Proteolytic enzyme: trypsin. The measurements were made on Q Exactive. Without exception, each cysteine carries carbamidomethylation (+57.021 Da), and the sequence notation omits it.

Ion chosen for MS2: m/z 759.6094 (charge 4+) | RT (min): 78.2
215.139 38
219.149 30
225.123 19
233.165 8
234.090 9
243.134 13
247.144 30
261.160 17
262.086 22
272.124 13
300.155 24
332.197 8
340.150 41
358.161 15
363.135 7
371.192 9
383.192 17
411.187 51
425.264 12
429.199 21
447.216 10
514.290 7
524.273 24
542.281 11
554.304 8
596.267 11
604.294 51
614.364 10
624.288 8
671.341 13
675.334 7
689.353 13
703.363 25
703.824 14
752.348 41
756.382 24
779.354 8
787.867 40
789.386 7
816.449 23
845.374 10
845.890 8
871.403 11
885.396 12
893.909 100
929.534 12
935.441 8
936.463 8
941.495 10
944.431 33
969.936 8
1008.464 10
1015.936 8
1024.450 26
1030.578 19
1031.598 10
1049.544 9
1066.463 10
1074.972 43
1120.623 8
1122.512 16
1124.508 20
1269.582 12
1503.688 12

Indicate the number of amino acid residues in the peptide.
26 residues.

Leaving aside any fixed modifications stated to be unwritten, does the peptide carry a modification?
None to report.

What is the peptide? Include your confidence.
ELDALFVVTCTPDAPHFNHDAMELHR, probability 99%

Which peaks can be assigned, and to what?
a(2) = 215.139; int(FV-28) = 219.149; b(2)-18 = 225.123; int(LF-28) = 233.165; int(TC-28) = 234.090; b(2) = 243.134; int(FV) = 247.144; int(LF) = 261.160; int(TC) = 262.086; int(LDA) = 300.155; int(ALF) = 332.197; b(3)-18 = 340.150; b(3) = 358.161; int(TCT) = 363.135; b(4)-18 = 411.187; y(3) = 425.264; b(4) = 429.199; a(5) = 514.290; b(5)-18 = 524.273; b(5) = 542.281; y(4) = 554.304; y(15)^3+ = 596.267; b(6)-18 = 671.341; b(6) = 689.353; y(11)^2+ = 703.824; y(12)^2+ = 752.348; y(6) = 756.382; y(13)-17^2+ = 779.354; y(13)^2+ = 787.867; y(14)^2+ = 845.374; y(7) = 871.403; y(15)-17^2+ = 885.396; y(15)^2+ = 893.909; y(16)^2+ = 944.431; y(8) = 1008.464; y(17)-17^2+ = 1015.936; y(17)^2+ = 1024.450; y(18)-17^2+ = 1066.463; y(18)^2+ = 1074.972; y(9) = 1122.512; y(19)^2+ = 1124.508; y(10) = 1269.582; y(12) = 1503.688
Likely also present: SLSSLTLLVPSDASK (2+, m/z 759.42): y(6) = 604.294; y(7) = 703.363; y(8) = 816.449; y(9) = 929.534; y(10) = 1030.578